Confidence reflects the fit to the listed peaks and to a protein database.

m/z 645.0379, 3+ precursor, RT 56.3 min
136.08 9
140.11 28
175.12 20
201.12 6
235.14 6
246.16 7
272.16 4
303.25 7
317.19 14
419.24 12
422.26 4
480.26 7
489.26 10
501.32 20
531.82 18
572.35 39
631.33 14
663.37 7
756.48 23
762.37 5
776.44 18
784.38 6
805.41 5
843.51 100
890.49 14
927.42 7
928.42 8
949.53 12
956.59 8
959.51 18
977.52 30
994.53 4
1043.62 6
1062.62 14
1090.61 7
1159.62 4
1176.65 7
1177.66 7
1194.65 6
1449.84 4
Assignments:
175.12	y(1) +R
246.16	y(2) +A
317.19	y(3) +A
501.32	y(4) +K[Propionyl]
572.35	y(5) +A
756.48	y(6) +K[Propionyl]
843.51	y(7) +S
422.26	y(7)++
956.59	y(8) +I
1043.62	y(9) +S
419.24	b(3) +YVR
776.44	b(6) +PFL
890.49	b(7) +N
977.52	b(8) +S
489.26	b(8)++
1090.61	b(9) +I
959.51	b(8)-H2O
480.26	b(8)-H2O++
1159.62	b(10)-H2O
235.14	a(2)
949.53	a(8)
201.12	internal-SI
136.08	immonium Y
Peptide call: YVRPFLNSISK[Propionyl]AK[Propionyl]AAR - strong, 90%
PTMs: propionylation on K11 and propionylation on K13 | Mass error: -1.4 ppm | Bonds covered: 11 of 15 | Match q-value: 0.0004 | Taxon: Homo sapiens

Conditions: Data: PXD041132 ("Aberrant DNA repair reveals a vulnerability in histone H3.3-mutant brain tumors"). The sample is from Homo sapiens. Experimental condition: strain: U2OS; material: cells (histone gel bands from total extract). The protease used was trypsin. Which instrument and fragmentation? Q Exactive HF and HCD.